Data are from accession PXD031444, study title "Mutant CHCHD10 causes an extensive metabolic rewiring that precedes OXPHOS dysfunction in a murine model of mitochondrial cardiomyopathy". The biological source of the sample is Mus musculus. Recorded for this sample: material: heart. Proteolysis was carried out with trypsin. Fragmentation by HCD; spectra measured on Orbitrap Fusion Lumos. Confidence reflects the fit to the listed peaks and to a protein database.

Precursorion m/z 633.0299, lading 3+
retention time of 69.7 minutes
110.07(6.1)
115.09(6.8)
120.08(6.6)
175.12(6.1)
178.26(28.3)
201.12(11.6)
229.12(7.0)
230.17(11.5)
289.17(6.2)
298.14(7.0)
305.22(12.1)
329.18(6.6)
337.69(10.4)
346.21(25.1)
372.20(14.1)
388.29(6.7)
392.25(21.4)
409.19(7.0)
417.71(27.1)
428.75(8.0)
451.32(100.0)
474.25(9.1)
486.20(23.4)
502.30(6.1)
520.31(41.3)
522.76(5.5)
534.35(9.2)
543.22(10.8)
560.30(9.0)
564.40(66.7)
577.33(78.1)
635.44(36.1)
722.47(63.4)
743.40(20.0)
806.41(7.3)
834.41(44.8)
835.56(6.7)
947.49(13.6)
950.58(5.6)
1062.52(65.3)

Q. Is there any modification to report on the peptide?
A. Yes. Present: a TMTpro tag on the N-terminus, carbamidomethylation on C5 and a TMTpro tag on K12.

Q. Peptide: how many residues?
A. Number of residues: 12.

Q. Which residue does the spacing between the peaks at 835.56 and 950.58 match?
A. The match is aspartate (D): gap 115.02, residue mass 115.03.

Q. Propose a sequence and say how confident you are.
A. (tmtpro)-SQGPC(cam)LDISALK(tmtpro)
Confidence: 0.99
Alternative assignments: none

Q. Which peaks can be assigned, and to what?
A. 451.32 = y1 | 577.33 = b3 | 564.40 = y2 | 1062.52 = b7 | 722.47 = y4 | 834.41 = b5 | 520.31 = b2 | 635.44 = y3 | 486.20 = int(PC(cam)LD) | 392.25 = b1 | 947.49 = b6 | 305.22 = intact tag | 201.12 = int(IS) | 560.30 = b3-17 | 806.41 = a5 | 229.12 = int(LD) | 835.56 = y5 | 502.30 = b2-18 | 950.58 = y6